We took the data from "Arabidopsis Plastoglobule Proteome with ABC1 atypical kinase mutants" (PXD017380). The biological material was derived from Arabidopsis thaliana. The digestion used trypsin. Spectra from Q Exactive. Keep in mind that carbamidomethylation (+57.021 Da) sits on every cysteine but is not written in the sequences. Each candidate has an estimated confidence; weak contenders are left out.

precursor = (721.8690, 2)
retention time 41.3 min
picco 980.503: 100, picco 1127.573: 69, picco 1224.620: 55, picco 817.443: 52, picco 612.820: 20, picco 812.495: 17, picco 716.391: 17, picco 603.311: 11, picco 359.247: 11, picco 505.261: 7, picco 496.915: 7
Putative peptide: AFPFYTLEDAIR
Certainty: 0.99
PTMs: none; Chemical formula: C69H99N15O19; Mass error: -0.5 ppm; Explained intensity: 89%; Bonds covered: 6 of 11; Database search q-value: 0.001; Measured neutral mass: 1441.723 Da; Termini: one end was not made by the enzyme; Order not fixed by the main ion series: A1-F2, E8-R12
Peak identities: 980.503: y8; 1127.573: y9; 1224.620: y10; 817.443: y7; 612.820: y10++; 716.391: y6; 603.311: y5